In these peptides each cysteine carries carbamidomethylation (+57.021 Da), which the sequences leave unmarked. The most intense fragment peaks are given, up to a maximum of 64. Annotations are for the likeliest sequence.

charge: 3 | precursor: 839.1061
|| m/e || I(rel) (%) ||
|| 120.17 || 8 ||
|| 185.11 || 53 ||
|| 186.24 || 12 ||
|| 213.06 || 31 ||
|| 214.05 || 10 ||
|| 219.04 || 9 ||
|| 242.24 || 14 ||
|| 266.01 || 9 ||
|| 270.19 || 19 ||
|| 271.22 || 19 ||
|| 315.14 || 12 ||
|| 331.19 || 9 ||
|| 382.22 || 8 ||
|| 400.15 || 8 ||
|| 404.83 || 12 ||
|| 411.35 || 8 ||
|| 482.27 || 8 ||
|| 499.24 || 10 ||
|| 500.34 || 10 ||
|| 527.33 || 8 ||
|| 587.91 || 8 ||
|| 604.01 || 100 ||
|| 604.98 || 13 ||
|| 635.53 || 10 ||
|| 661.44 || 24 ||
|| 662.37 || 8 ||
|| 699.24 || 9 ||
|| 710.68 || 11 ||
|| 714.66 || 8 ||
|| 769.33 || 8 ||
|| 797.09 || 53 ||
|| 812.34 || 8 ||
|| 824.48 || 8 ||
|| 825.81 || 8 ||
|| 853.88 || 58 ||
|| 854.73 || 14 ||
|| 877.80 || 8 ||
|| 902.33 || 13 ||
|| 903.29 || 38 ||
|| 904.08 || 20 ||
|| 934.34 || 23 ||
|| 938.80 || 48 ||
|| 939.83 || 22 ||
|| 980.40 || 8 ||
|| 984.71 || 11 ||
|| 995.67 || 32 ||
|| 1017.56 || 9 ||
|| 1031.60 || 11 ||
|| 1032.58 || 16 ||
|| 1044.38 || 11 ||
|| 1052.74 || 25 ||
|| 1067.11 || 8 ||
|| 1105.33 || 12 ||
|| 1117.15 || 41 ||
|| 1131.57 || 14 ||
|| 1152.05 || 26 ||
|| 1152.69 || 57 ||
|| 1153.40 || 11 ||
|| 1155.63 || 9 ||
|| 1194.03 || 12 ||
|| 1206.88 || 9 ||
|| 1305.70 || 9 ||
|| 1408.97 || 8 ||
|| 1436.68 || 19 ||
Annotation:
mz,ion
331.19,y2
604.01,y10++
661.44,y11++
1436.68,y12
797.09,y14++
853.88,y15++
903.29,y16++
938.80,y17++
1052.74,y19++
1152.05,y22++
213.06,b2
527.33,b6
980.40,b11
769.33,y7-NH3
185.11,a2
499.24,a6
Interpretation: LVAGADLAVIGVDDPYCAAIAERR
Estimated confidence: 99%
Competing matches: none
Mods: only the fixed ones
Elemental formula: C109H179N31O35S
Calculated monoisotopic mass: 2514.2901 Da
Precursor mass error: +2.5 ppm
Bonds covered: 12 of 23
Protein's organism: Methylorubrum extorquens
Measured neutral mass: 2514.296 Da

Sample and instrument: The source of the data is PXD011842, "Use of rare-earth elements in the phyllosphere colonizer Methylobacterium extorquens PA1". In terms of species, the sample is from Methylorubrum extorquens PA1. Experimental condition: strain: PA1; material: bacterial cells. Digestion was done with trypsin. Fragmentation by HCD; spectra measured on Orbitrap Fusion. Low-resolution MS/MS; allow 0.5 m/z on fragment masses.